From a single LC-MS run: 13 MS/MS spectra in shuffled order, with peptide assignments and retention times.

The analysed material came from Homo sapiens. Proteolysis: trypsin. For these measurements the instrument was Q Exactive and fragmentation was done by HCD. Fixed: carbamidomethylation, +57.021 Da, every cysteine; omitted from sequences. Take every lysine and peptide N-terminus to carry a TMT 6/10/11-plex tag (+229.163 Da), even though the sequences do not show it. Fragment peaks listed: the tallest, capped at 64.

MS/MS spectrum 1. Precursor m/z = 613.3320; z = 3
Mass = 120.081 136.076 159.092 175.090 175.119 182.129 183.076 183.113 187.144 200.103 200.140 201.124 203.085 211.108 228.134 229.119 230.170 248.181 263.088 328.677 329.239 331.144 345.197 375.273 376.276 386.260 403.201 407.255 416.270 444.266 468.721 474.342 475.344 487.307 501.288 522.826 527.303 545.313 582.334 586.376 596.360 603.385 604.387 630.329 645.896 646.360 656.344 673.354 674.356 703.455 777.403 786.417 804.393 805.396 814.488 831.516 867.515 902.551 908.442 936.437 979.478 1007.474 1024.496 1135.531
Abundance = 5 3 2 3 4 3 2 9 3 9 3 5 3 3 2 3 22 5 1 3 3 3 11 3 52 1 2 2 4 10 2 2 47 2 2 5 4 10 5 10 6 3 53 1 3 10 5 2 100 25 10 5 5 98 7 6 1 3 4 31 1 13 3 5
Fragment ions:
y1 +K 376.276
y2 +V 475.344
y3 +E 604.387
y4 +V 703.455
y5 +Q 831.516
y6 +A 902.551
b1 +D 345.197
b2 +V 444.266
b3 +T 545.313
b4 +E 674.356
b5 +M 805.396
b6 +M 936.437
b7 +A 1007.474
b8 +Q 1135.531
y3-H2O 586.376
y5-NH3 814.488
y5-H2O(2+) 407.255
b3-H2O 527.303
b4-H2O 656.344
a2 416.270
a4 646.360
a5 777.403
a6 908.442
a7 979.478
int(MA-CO) 175.090
int(VT-H2O) 183.113
int(AQ) 200.103
int(QV-CO) 200.140
int(VT) 201.124
int(MA) 203.085
int(VE-H2O) 211.108
int(QV) 228.134
int(VE) 229.119
int(MM) 263.088
int(MAQ) 331.144
tag ion 230.170
Call: DVTEMMAQVEVK
Certainty: 99%
Elution time: 160.5 minutes

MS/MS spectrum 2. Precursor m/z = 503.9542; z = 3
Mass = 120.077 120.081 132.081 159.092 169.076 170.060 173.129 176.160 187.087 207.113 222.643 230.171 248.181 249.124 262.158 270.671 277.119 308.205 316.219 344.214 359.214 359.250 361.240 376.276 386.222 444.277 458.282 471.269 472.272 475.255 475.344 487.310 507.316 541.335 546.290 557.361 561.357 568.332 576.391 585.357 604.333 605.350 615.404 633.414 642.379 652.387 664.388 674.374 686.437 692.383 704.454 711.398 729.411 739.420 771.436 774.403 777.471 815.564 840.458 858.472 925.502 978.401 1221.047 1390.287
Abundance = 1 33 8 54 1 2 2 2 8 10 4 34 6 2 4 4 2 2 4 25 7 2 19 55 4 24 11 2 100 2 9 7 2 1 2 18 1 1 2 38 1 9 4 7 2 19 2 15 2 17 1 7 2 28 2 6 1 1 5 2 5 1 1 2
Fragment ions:
y1 +K 376.276
y3 +FE 652.387
y4 +S 739.420
y5 +W 925.502
b1 +N 344.214
b2 +Q 472.272
b3 +I 585.357
b4 +W 771.436
b5 +S 858.472
y1-NH3 359.250
y2-H2O 487.310
b3-NH3 568.332
b5-H2O 840.458
a1 316.219
a2 444.277
a3 557.361
int(FE-CO) 249.124
int(FE) 277.119
F immonium 120.081
W immonium 159.092
tag ion 230.171
Call: NQIWSFEK
Certainty: 99%
Apparently also in the isolation window: EVFSIAGTVK, 3+, precursor 503.64. Ions: b2 458.282, y2 475.344, y3 576.391, b3 605.350, y4 633.414, b4 692.383, y5 704.454
Elution time: 152.9 minutes

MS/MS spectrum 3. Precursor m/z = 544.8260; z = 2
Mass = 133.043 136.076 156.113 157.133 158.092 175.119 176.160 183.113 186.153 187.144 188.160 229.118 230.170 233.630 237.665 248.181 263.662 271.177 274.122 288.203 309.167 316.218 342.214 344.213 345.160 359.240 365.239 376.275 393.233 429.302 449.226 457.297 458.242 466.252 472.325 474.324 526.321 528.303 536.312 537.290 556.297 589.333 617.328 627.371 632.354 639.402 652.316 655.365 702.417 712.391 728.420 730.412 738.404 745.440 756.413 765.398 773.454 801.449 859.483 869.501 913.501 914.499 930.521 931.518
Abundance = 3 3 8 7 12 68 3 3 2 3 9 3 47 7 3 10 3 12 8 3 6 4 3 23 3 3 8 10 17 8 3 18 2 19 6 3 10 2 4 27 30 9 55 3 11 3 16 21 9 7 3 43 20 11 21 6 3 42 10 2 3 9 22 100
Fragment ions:
y1 +R 175.119
y2 +L 288.203
y3 +A 359.240
y4 +L 472.325
y5 +C 632.354
y6 +L 745.440
b1 +N 344.213
b2 +L 457.297
b3 +C 617.328
b4 +L 730.412
b5 +A 801.449
y1-NH3 158.092
y2-NH3 271.177
y3-NH3 342.214
y6-NH3 728.420
a1 316.218
a2 429.302
a3 589.333
a4 702.417
a5 773.454
precursor-NH3(2+) 536.312
int(LC) 274.122
int(CLA) 345.160
int(LCLA) 458.242
C(cam) immonium 133.043
tag ion 230.170
Call: NLCLALR
Certainty: 99%
Apparently also in the isolation window: YYVTIIDAPGHR, 3+, precursor 545.30. Ions: y4 466.252, y5 537.290, b2 556.297, y6 652.316, b3 655.365, b4 756.413, y7 765.398, b5 869.501
Elution time: 137.7 minutes

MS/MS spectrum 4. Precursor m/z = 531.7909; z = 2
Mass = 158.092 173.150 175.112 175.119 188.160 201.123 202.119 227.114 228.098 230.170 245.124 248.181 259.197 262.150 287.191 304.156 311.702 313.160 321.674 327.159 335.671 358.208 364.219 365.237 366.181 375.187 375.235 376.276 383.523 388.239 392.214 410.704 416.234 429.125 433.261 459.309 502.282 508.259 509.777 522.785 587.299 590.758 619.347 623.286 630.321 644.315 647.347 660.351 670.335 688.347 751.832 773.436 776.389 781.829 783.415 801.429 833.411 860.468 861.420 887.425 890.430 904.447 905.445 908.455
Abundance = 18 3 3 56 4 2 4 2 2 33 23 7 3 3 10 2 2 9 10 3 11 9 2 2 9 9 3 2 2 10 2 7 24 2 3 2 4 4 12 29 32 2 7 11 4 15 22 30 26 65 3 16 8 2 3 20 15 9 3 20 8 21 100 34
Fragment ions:
y1 +R 175.119
y2 +S 262.150
y3 +L 375.235
y6 +NGT 647.347
y7 +E 776.389
b1 +G 287.191
b2 +E 416.234
b4 +NG 587.299
b5 +T 688.347
b6 +L 801.429
y1-NH3 158.092
y2-NH3 245.124
y3-NH3 358.208
y6-NH3 630.321
b5-H2O 670.335
b6-H2O 783.415
a1 259.197
a2 388.239
a3 502.282
a5 660.351
a6 773.436
precursor-H2O(2+) 522.785
int(LS) 201.123
tag ion 230.170
Call: GENGTLSR
Certainty: 98%
Elution time: 76.5 minutes

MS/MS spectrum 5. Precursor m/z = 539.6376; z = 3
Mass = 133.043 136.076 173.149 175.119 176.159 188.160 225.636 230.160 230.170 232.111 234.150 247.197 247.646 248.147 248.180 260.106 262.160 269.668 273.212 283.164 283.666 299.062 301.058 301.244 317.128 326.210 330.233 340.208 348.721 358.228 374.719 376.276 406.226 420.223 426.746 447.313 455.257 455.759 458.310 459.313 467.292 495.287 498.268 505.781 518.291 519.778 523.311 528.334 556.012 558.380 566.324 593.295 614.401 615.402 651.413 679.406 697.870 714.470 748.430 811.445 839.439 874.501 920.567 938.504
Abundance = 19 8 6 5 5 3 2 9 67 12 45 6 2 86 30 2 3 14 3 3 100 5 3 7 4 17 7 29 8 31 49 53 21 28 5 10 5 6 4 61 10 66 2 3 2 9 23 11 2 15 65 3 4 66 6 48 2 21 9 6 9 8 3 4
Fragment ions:
y1 +K 376.276
y2 +M(ox) 523.311
y2(2+) 262.160
b1 +Q 358.228
b2 +H 495.287
b2(2+) 248.147
b3 +A 566.324
b3(2+) 283.666
b4 +L 679.406
b4(2+) 340.208
b5 +C 839.439
b5(2+) 420.223
b6 +V 938.504
b7(2+) +G 498.268
y2-CH4SO 459.313
y2-CH4SO(2+) 230.160
y3-CH4SO 558.380
y4-CH4SO 615.402
y5-CH4SO 714.470
y6-CH4SO 874.501
a1 330.233
a2 467.292
a4 651.413
a5 811.445
int(CV-CO) 232.111
int(CV) 260.106
int(CVG) 317.128
C(cam) immonium 133.043
tag ion 230.170
Call: QHALCVGVM(ox)K
Certainty: 99%
Elution time: 104.6 minutes

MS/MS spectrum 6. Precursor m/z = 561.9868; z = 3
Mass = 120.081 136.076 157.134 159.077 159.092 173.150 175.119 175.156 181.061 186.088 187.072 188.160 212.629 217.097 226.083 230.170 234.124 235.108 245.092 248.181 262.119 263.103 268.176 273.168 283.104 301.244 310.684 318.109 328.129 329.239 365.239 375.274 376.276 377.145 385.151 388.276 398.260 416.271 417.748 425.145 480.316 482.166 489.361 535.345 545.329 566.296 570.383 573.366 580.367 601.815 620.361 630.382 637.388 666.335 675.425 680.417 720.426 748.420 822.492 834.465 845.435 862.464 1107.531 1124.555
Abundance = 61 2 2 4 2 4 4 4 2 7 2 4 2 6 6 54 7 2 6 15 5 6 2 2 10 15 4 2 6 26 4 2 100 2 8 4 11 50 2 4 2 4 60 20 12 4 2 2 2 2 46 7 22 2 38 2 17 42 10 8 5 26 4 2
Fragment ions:
y1 +K 376.276
y2 +L 489.361
y4 +DA 675.425
y5 +F 822.492
b1 +V 329.239
b2 +S 416.271
b4 +FG 620.361
b5 +Q 748.420
b6 +N 862.464
b8 +FD 1124.555
b2-H2O 398.260
b3-H2O 545.329
b6-NH3 845.435
b8-NH3 1107.531
a1 301.244
a2 388.276
a3 535.345
a5 720.426
a6 834.465
int(DA-CO) 159.077
int(GQ) 186.088
int(DA) 187.072
int(SF-H2O) 217.097
int(NF-CO) 234.124
int(SF) 235.108
int(NF) 262.119
int(FD) 263.103
int(NFD) 377.145
F immonium 120.081
tag ion 230.170
Call: VSFGQNFDALK
Certainty: 99%
Elution time: 157.8 minutes

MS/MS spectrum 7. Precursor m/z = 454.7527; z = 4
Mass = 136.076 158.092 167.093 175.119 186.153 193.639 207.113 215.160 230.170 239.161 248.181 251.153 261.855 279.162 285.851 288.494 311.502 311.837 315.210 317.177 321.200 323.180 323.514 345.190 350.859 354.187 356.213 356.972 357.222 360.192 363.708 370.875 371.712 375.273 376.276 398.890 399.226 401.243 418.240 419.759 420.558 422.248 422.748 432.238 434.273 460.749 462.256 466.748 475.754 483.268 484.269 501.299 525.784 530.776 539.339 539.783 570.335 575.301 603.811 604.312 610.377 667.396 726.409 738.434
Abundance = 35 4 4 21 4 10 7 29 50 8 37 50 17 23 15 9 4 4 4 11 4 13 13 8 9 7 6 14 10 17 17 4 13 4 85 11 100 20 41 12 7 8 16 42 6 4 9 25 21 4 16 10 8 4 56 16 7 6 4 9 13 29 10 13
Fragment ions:
y1 +K 376.276
y2 +Y 539.339
y3 +A 610.377
y4 +G 667.396
y5 +A 738.434
b1(2+) +R 193.639
b2 +D 501.299
b2(2+) 251.153
b5 +PAG 726.409
b5(2+) 363.708
b6(2+) +H 432.238
b6(3+) 288.494
b7(2+) +S 475.754
b8(2+) +Q 539.783
b8(3+) 360.192
b9(2+) +A 575.301
b10(2+) +G 603.811
b2-NH3 484.269
b7-H2O(2+) 466.748
b8-H2O(2+) 530.776
Y immonium 136.076
tag ion 230.170
Call: RDPAGHSQAGAYK
Certainty: 99%
Elution time: 75.7 minutes

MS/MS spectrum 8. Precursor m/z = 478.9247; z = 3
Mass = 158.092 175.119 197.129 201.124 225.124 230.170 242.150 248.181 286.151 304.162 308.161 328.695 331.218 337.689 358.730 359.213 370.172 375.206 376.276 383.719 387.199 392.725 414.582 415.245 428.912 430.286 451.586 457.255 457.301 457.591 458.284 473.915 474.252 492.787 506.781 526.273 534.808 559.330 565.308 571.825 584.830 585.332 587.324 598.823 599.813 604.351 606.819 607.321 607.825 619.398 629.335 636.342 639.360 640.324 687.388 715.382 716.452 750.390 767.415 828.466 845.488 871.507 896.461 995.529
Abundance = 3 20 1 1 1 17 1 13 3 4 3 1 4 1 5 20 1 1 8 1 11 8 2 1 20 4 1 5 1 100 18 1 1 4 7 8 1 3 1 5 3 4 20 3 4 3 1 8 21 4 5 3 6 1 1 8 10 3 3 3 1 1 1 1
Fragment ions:
y1 +R 175.119
y2 +E 304.162
b1 +E 359.213
b2 +V 458.284
b3 +E 587.324
b4 +Q 715.382
b5 +L 828.466
b6(2+) +R 492.787
y1-NH3 158.092
y2-H2O 286.151
y3-CH4SO 387.199
a1 331.218
a2 430.286
a3 559.330
a4 687.388
precursor-CH4SO(3+) 457.591
tag ion 230.170
Call: EVEQLRM(ox)ER
Certainty: 99%
Elution time: 87.7 minutes

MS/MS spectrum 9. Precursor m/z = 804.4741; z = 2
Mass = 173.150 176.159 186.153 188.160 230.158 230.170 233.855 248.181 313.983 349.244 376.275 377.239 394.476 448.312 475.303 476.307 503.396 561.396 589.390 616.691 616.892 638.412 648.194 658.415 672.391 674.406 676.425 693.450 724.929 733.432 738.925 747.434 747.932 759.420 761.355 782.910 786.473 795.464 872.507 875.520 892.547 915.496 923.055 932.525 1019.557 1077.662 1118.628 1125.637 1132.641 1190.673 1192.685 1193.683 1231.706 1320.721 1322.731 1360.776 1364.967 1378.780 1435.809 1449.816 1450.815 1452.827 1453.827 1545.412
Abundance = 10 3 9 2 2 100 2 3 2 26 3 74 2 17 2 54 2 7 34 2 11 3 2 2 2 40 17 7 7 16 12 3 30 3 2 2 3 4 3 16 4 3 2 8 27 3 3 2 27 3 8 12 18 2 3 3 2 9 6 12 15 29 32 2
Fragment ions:
y4 733.432
y6 +QA 932.525
y7 +S 1019.557
y8 +L 1132.641
y9 +V 1231.706
b1 +F 377.239
b2 +V 476.307
b3 +L 589.390
b4 +S 676.425
b6 +QA 875.520
b7(2+) +K 616.892
b8(2+) +D 674.406
b9(2+) +E 738.925
y6-NH3 915.496
b4-H2O 658.415
b5-H2O 786.473
a1 349.244
a2 448.312
a3 561.396
precursor-H2O(2+) 795.464
int(QAKD) 672.391
tag ion 230.170
Call: FVLSQAKDEL
Certainty: 99%
Elution time: 158.9 minutes

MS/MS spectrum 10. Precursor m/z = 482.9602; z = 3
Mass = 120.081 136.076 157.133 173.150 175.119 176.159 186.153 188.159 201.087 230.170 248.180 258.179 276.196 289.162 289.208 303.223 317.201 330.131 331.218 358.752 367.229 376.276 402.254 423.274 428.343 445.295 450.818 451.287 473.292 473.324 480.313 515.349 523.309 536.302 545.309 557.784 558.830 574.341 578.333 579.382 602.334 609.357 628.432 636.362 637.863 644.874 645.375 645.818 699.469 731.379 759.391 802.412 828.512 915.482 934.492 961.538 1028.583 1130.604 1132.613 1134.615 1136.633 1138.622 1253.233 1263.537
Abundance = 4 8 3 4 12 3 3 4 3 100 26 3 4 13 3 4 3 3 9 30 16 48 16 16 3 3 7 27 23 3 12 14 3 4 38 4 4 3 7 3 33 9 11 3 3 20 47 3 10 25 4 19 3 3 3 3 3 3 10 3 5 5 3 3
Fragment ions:
y1 +K 376.276
y4(2+) +ALR 358.752
y5(2+) +E 423.274
y7(2+) +AE 523.309
y8(2+) +A 558.830
b1 +T 331.218
b2 +A 402.254
b3 +A 473.292
b4 +E 602.334
b5 +E 731.379
b6 +A 802.412
b8(2+) +LR 536.302
y2-NH3 515.349
y2-NH3(2+) 258.179
y3-NH3 628.432
y4-NH3 699.469
y5-NH3 828.512
y7-NH3 1028.583
a1 303.223
a3 445.295
a4 574.341
int(AEE) 330.131
tag ion 230.170
Call: TAAEEALRK
Certainty: 99%
Elution time: 101.6 minutes

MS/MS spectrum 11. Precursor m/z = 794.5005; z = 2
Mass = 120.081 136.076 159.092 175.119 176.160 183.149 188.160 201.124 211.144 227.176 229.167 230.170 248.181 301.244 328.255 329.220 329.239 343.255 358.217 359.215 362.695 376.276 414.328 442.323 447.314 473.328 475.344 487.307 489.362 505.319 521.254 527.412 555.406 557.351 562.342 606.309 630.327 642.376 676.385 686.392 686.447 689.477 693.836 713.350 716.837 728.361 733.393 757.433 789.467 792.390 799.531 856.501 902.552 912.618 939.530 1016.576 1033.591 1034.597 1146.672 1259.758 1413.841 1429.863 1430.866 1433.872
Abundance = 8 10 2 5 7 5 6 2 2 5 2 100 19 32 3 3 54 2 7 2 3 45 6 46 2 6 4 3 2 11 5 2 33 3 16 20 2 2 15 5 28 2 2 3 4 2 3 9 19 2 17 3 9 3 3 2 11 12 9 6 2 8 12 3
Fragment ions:
y1 +K 376.276
y2 +E 505.319
y3 +G 562.342
y4 +N 676.385
y5 +L 789.467
y6 +I 902.552
y7 +M 1033.591
y8 +I 1146.672
y9 +I 1259.758
b1 +V 329.239
b2 +I 442.323
b3 +I 555.406
b4 +M 686.447
b5 +I 799.531
b6 +L 912.618
y2-H2O 487.307
a1 301.244
a2 414.328
a3 527.412
int(II) 227.176
int(IIM) 358.217
tag ion 230.170
y7 M+1 1034.597
Call: VIIMILNGEK
Certainty: 99%
Elution time: 173.2 minutes

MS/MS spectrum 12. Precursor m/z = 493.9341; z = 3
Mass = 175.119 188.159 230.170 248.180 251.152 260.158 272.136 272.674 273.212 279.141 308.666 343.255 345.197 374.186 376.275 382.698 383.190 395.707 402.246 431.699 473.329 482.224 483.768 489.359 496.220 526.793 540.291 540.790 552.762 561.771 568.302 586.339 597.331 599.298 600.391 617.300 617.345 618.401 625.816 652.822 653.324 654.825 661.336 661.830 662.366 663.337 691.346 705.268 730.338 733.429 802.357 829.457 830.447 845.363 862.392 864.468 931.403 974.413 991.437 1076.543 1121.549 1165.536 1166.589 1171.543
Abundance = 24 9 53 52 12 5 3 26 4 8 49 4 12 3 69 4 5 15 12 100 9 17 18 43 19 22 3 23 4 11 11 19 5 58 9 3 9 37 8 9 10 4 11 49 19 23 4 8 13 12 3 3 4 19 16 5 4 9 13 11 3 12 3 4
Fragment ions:
y1 +K 376.275
y2 +L 489.359
y3 +E 618.401
y4 +D 733.429
y5 +M 864.468
y7(2+) +RD 568.302
b1 +D 345.197
b2(2+) +R 251.152
b3(2+) +D 308.666
b4(2+) +M 374.186
b5 +D 862.392
b5(2+) 431.699
b6 +E 991.437
b6(2+) 496.220
b7(2+) +L 552.762
y3-H2O 600.391
b3-NH3 599.298
b4-NH3 730.338
b5-NH3 845.363
b6-NH3 974.413
int(RD) 272.136
tag ion 230.170
Call: DRDMDELK
Certainty: 99%
Elution time: 105.2 minutes

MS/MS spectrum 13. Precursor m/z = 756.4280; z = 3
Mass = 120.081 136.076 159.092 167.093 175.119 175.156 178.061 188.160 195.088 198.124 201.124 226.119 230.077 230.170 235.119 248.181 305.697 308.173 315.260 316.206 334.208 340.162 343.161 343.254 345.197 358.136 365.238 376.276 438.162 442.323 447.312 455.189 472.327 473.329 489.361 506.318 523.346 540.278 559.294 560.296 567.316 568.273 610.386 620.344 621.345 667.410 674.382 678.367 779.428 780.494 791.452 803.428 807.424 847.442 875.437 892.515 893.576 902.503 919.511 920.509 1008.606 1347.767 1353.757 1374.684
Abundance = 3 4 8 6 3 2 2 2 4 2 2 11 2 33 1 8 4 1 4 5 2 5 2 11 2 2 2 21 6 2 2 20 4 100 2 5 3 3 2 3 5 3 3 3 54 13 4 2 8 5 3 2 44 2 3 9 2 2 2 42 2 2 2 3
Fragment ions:
y1 +K 376.276
y2 +P 473.329
y3 +H 610.386
y3(2+) 305.697
y4 +G 667.410
y4(2+) 334.208
y5 +L 780.494
y6 +L 893.576
y7 +D 1008.606
y10 +PQN 1347.767
y10(2+) 674.382
b1 +L 343.254
b2 +Y 506.318
b3 +D 621.345
b4 +W 807.424
b5 +I 920.509
b9 1374.684
b5-H2O 902.503
a1 315.260
a4 779.428
a5 892.515
int(GH-CO) 167.093
int(GH) 195.088
int(PQ-CO) 198.124
int(PQ) 226.119
int(ND) 230.077
int(HP) 235.119
int(LGH) 308.173
int(PQN) 340.162
int(NDL) 343.161
int(QND) 358.136
int(PQND) 455.189
int(PQNDL) 568.273
Y immonium 136.076
W immonium 159.092
tag ion 230.170
Call: LYDWIPQNDLLGHPK
Certainty: 99%
Elution time: 164.5 minutes